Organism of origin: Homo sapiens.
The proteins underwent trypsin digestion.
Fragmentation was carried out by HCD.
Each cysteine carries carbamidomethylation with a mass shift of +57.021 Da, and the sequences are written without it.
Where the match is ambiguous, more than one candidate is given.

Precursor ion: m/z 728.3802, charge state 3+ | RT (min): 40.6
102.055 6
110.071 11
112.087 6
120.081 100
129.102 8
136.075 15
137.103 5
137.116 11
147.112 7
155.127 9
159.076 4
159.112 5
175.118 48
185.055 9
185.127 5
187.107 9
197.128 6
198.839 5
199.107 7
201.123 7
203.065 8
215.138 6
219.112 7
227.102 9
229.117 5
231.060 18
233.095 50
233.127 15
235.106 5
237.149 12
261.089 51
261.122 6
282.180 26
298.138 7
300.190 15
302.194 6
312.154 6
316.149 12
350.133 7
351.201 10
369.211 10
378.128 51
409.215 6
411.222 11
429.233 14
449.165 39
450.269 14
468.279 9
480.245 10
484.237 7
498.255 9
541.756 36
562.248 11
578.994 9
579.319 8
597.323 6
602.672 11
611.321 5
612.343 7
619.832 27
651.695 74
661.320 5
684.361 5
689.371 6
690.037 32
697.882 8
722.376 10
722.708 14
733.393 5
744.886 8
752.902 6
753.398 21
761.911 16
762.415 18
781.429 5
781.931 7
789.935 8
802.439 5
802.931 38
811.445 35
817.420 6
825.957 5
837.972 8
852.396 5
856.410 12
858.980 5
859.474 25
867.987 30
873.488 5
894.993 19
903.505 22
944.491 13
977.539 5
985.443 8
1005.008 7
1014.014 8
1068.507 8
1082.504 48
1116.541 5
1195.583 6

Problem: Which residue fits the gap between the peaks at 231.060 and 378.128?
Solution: Here the gap is 147.068, a match for phenylalanine (F) with its residue mass of 147.068.

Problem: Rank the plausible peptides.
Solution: DDFALVQRPGPGLSQEAARR (firm, 99%)

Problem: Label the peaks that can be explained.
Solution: 120.081 [immonium F], 651.695 [y_18^3], 378.128 [b_3], 175.118 [y_1], 449.165 [b_4], 802.931 [y_15-NH3^2], 811.445 [y_15^2], 690.037 [y_19^3], 867.987 [y_16^2], 619.832 [y_12^2], 859.474 [y_16-NH3^2], 903.505 [y_17^2], 753.398 [y_14-NH3^2], 894.993 [y_17-NH3^2], 231.060 [b_2], 762.415 [y_14^2 isotope], 761.911 [y_14^2], 722.708 [prec-NH3^3], 237.149 [y_4^2], 562.248 [b_5], 602.672 [y_17^3], 722.376 [prec-H2O^3], 203.065 [a_2], 697.882 [y_13^2], 201.123 [internal-LS], 350.133 [a_3], 1005.008 [b_19^2], 219.112 [internal-FA], 102.055 [immonium E], 752.902 [y_14-H2O^2], 689.371 [y_13-NH3^2], 817.420 [y_7], 112.087 [immonium R-NH3], 409.215 [y_7^2], 858.980 [y_16-H2O^2], 611.321 [y_12-NH3^2], 185.127 [internal-AL], 661.320 [b_6], 802.439 [y_15-H2O^2]